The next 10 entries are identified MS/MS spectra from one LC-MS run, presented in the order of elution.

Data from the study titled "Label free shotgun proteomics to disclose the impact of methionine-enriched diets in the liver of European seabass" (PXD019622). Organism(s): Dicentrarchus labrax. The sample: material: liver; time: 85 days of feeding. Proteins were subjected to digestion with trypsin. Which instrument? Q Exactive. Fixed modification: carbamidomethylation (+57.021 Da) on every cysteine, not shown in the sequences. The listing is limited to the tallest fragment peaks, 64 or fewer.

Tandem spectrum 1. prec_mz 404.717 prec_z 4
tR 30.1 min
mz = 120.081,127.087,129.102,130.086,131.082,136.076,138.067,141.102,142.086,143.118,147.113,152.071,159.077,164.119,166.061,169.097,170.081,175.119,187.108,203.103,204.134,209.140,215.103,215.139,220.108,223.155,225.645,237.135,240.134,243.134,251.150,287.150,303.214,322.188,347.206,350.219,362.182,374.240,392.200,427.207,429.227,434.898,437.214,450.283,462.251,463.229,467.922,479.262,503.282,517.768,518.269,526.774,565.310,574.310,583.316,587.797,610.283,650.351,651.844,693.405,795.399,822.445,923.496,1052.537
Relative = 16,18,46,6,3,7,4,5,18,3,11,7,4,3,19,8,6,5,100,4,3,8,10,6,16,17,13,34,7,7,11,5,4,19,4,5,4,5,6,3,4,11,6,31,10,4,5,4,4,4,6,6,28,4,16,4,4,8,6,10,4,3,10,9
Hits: {"DVVHIETEKDFRK": "99%"}
Assigned peaks: 120.081 -> F immonium | 129.102 -> y1-H2O | 130.086 -> y1-NH3 | 147.113 -> y1 | 187.108 -> a2 | 209.140 -> int(VH-CO) | 215.103 -> b2 | 215.139 -> int(IE-CO) | 223.155 -> int(HI-CO) | 225.645 -> y3++ | 237.135 -> int(VH) | 243.134 -> int(IE) | 251.150 -> int(HI) | 303.214 -> y2 | 347.206 -> y5++ | 350.219 -> int(VHI) | 434.898 -> y10+++ | 450.283 -> y3 | 462.251 -> y7++ | 467.922 -> y11+++ | 479.262 -> int(VHIE) | 526.774 -> y8++ | 565.310 -> y4 | 574.310 -> y9-H2O++ | 583.316 -> y9++ | 651.844 -> y10++ | 693.405 -> y5 | 822.445 -> y6 | 923.496 -> y7 | 1052.537 -> y8

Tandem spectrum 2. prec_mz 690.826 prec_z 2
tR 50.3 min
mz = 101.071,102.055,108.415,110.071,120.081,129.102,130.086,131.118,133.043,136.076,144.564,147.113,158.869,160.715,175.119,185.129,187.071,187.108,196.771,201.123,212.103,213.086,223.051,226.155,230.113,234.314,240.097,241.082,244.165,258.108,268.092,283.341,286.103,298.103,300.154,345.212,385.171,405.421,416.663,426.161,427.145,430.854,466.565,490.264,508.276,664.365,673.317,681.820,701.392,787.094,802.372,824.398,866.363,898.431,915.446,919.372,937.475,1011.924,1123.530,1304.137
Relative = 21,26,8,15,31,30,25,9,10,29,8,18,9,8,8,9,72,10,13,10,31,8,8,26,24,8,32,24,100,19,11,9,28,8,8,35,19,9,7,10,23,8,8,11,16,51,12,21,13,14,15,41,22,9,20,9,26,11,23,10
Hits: {"QEGELCGVYTPK": "99%"}
Assigned peaks: 101.071 -> a1 | 102.055 -> E immonium | 129.102 -> y1-H2O | 130.086 -> y1-NH3 | 133.043 -> C(cam) immonium | 136.076 -> Y immonium | 147.113 -> y1 | 187.071 -> int(EG) | 226.155 -> y2-H2O | 230.113 -> a2 | 240.097 -> b2-H2O | 241.082 -> b2-NH3 | 244.165 -> y2 | 258.108 -> b2 | 298.103 -> b3-NH3 | 300.154 -> int(GEL) | 345.212 -> y3 | 426.161 -> b4-H2O | 427.145 -> b4-NH3 | 490.264 -> y4-H2O | 508.276 -> y4 | 664.365 -> y6 | 681.820 -> p-H2O++ | 824.398 -> y7 | 937.475 -> y8

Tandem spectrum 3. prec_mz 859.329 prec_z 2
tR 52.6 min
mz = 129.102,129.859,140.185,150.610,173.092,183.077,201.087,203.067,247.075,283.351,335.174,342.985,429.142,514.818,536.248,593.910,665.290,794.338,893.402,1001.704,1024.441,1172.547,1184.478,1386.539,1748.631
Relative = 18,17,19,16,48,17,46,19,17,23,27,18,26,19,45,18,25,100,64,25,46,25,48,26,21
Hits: {"EAMDSCMVEESNGMK": "99%"}
Assigned peaks: 129.102 -> y1-H2O | 173.092 -> a2 | 183.077 -> b2-H2O | 201.087 -> b2 | 203.067 -> int(DS) | 247.075 -> int(MD) | 335.174 -> y3 | 429.142 -> b4-H2O | 536.248 -> y5 | 665.290 -> y6 | 794.338 -> y7 | 893.402 -> y8 | 1024.441 -> y9 | 1184.478 -> y10 | 1386.539 -> y12

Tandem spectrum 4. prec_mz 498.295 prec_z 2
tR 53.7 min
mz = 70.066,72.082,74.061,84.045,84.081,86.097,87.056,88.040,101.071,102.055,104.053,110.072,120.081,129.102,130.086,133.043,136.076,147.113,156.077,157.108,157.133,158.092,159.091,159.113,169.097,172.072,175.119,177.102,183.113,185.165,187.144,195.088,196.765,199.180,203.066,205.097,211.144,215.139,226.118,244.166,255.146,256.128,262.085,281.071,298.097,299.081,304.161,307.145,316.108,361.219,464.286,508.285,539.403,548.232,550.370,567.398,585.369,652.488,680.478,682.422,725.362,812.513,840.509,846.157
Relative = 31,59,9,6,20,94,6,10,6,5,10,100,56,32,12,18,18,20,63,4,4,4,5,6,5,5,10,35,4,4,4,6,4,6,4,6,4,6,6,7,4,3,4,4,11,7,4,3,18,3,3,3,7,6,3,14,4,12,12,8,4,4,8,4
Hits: {"RLLLAICH": "90%"}
Assigned peaks: 86.097 -> L/I immonium | 110.072 -> H immonium | 133.043 -> C(cam) immonium | 156.077 -> y1 | 298.097 -> y2-H2O | 316.108 -> y2 | 539.403 -> a5 | 550.370 -> b5-NH3 | 567.398 -> b5 | 652.488 -> a6 | 680.478 -> b6 | 812.513 -> a7 | 840.509 -> b7

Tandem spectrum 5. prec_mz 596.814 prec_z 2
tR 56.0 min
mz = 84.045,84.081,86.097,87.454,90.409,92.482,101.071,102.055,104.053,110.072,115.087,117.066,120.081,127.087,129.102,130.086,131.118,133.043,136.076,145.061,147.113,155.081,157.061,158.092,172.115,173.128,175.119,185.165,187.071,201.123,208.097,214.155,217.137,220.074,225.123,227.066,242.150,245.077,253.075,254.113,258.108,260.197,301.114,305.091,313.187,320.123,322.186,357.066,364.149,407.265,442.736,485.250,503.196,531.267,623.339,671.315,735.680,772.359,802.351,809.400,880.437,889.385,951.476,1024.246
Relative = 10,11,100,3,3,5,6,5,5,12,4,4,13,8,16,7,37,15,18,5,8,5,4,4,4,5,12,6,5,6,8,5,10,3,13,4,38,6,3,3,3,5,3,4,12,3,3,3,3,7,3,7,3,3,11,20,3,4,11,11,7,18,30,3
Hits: {"LQAAGESEFLK": "99%"}
Assigned peaks: 84.045 -> E-H2O immonium | 84.081 -> K-NH3 immonium | 86.097 -> L/I immonium | 101.071 -> Q immonium | 102.055 -> E immonium | 120.081 -> F immonium | 129.102 -> y1-H2O | 130.086 -> y1-NH3 | 147.113 -> y1 | 187.071 -> int(GE) | 214.155 -> a2 | 225.123 -> b2-NH3 | 242.150 -> b2 | 258.108 -> int(AGE) | 260.197 -> y2 | 313.187 -> b3 | 364.149 -> int(SEF) | 407.265 -> y3 | 531.267 -> y10-H2O++ | 623.339 -> y5 | 809.400 -> y7 | 880.437 -> y8 | 951.476 -> y9

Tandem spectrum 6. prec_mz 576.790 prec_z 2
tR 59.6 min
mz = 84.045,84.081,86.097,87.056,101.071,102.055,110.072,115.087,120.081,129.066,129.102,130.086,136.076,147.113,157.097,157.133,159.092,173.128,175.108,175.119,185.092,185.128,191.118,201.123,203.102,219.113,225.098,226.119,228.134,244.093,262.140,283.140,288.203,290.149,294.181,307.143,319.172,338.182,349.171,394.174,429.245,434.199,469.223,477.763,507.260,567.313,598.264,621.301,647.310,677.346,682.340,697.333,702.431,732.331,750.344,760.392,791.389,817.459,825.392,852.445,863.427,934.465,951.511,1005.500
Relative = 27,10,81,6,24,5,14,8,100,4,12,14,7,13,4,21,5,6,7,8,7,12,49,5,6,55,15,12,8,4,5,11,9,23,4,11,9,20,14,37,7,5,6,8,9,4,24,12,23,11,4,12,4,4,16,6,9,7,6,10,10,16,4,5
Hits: {"FAALENISCK": "99%"}
Assigned peaks: 84.045 -> E-H2O immonium | 84.081 -> K-NH3 immonium | 86.097 -> L/I immonium | 87.056 -> N immonium | 102.055 -> E immonium | 120.081 -> F immonium | 129.102 -> y1-H2O | 130.086 -> y1-NH3 | 147.113 -> y1 | 157.133 -> int(AL-CO) | 173.128 -> int(IS-CO) | 185.128 -> int(AL) | 191.118 -> a2 | 201.123 -> int(IS) | 219.113 -> b2 | 228.134 -> int(NI) | 244.093 -> int(EN) | 290.149 -> b3 | 307.143 -> y2 | 394.174 -> y3 | 507.260 -> y4 | 621.301 -> y5 | 732.331 -> y6-H2O | 750.344 -> y6 | 863.427 -> y7 | 934.465 -> y8 | 1005.500 -> y9
Another precursor seems to contribute: SHLMEVQLNGGTISDK, charge 3, m/z 576.96; its peaks: 225.098 -> b2 | 262.140 -> y2 | 338.182 -> b3 | 349.171 -> y3 | 469.223 -> b4 | 598.264 -> b5 | 677.346 -> y7 | 697.333 -> b6 | 791.389 -> y8 | 825.392 -> b7

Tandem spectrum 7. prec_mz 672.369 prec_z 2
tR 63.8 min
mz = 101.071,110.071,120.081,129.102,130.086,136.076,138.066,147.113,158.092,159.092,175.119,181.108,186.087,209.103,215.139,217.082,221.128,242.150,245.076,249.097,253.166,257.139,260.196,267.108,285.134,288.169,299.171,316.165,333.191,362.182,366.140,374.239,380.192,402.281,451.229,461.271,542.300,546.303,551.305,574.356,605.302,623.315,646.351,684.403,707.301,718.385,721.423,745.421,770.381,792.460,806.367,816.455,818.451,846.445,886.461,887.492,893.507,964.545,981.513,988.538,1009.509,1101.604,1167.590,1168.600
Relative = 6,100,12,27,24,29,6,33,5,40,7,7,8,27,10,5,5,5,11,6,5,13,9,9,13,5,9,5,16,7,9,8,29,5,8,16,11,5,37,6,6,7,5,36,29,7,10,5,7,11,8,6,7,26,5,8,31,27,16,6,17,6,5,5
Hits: {"LEHATAFLSNLK": "99%"}
Assigned peaks: 110.071 -> H immonium | 120.081 -> F immonium | 129.102 -> y1-H2O | 130.086 -> y1-NH3 | 147.113 -> y1 | 181.108 -> int(HA-CO) | 209.103 -> int(HA) | 215.139 -> a2 | 249.097 -> int(EH-H2O) | 260.196 -> y2 | 267.108 -> int(EH) | 362.182 -> b3-H2O | 374.239 -> y3 | 380.192 -> b3 | 451.229 -> b4 | 461.271 -> y4 | 542.300 -> y10-H2O++ | 551.305 -> y10++ | 574.356 -> y5 | 605.302 -> b6-H2O | 623.315 -> b6 | 721.423 -> y6 | 770.381 -> b7 | 792.460 -> y7 | 893.507 -> y8 | 964.545 -> y9 | 1101.604 -> y10

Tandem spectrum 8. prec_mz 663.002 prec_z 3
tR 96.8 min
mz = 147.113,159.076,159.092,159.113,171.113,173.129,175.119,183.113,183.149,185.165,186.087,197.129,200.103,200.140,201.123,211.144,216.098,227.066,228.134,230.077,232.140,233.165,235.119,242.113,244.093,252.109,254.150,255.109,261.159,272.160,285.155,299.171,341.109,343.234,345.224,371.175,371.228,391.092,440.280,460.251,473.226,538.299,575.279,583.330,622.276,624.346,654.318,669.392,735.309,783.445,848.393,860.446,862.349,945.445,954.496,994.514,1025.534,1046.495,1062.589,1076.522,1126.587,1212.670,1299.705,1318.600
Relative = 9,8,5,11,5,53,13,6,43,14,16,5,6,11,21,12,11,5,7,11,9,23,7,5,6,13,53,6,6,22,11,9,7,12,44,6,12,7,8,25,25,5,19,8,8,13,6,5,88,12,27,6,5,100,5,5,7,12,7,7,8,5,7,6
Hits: {"ASLVGQLNGTTPICDDIGR": "99%"}
Assigned peaks: 159.076 -> b2 | 171.113 -> int(IG) | 173.129 -> int(SL-CO) | 175.119 -> y1 | 183.113 -> int(SL-H2O) | 183.149 -> int(PI-CO) | 186.087 -> int(GQ) | 200.140 -> int(LN-CO) | 201.123 -> int(SL) | 211.144 -> int(PI) | 228.134 -> int(LN) | 232.140 -> y2 | 254.150 -> b3-H2O | 272.160 -> b3 | 285.155 -> int(VGQ) | 299.171 -> int(GQL) | 343.234 -> a4 | 345.224 -> y3 | 371.175 -> int(PIC) | 371.228 -> b4 | 391.092 -> int(CDD) | 460.251 -> y4 | 473.226 -> y8++ | 538.299 -> b6-H2O | 575.279 -> y5 | 669.392 -> b7 | 735.309 -> y6 | 848.393 -> y7 | 945.445 -> y8 | 1025.534 -> b11-NH3 | 1046.495 -> y9 | 1318.600 -> y12

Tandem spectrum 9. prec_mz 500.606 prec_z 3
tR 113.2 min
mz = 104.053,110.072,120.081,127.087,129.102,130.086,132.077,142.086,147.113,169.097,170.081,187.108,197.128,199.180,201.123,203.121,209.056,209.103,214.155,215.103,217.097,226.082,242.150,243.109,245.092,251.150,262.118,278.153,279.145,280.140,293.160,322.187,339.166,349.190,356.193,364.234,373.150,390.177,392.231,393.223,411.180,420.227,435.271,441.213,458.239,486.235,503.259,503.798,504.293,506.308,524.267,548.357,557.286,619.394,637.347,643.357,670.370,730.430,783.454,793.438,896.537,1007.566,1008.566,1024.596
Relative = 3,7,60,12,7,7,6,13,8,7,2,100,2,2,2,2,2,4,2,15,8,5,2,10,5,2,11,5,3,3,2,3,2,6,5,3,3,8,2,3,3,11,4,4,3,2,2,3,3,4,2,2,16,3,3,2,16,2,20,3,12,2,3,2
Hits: {"DVFNQLLIHAAMK": "99%"}
Assigned peaks: 104.053 -> M immonium | 110.072 -> H immonium | 120.081 -> F immonium | 129.102 -> y1-H2O | 130.086 -> y1-NH3 | 147.113 -> y1 | 187.108 -> a2 | 209.103 -> int(HA) | 214.155 -> int(QL-CO) | 215.103 -> b2 | 242.150 -> int(QL) | 243.109 -> int(NQ) | 251.150 -> int(IH) | 262.118 -> int(FN) | 278.153 -> y2 | 279.145 -> y5++ | 280.140 -> int(HAA) | 322.187 -> int(IHA) | 349.190 -> y3 | 356.193 -> int(NQL) | 364.234 -> int(LIH) | 390.177 -> int(FNQ) | 392.231 -> y7++ | 393.223 -> int(IHAA) | 411.180 -> int(HAAM) | 420.227 -> y4 | 435.271 -> int(LIHA) | 503.259 -> int(FNQL) | 504.293 -> y9-NH3++ | 557.286 -> y5 | 643.357 -> y11++ | 670.370 -> y6 | 783.454 -> y7 | 896.537 -> y8 | 1007.566 -> y9-NH3 | 1008.566 -> y9-NH3 13C | 1024.596 -> y9

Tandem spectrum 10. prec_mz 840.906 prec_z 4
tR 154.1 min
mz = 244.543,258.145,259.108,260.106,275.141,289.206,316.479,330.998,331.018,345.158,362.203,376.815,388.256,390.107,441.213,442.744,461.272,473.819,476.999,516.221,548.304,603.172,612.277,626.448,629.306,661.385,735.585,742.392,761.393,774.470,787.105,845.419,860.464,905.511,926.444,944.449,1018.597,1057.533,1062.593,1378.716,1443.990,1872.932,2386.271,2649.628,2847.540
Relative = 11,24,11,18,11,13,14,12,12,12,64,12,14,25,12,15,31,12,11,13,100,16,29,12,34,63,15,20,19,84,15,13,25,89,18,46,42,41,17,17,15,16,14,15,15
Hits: {"IACANVLSDLYAMGITECDNMLMLLSVSQK": "90%"}
Assigned peaks: 258.145 -> y2-NH3 | 260.106 -> int(AMG) | 345.158 -> b3 | 362.203 -> y3 | 390.107 -> int(CDN) | 461.272 -> y4 | 548.304 -> y5 | 612.277 -> b6-NH3 | 629.306 -> b6 | 661.385 -> y6 | 742.392 -> b7 | 774.470 -> y7 | 905.511 -> y8 | 926.444 -> b9-H2O | 944.449 -> b9 | 1018.597 -> y9 | 1057.533 -> b10 | 1378.716 -> y12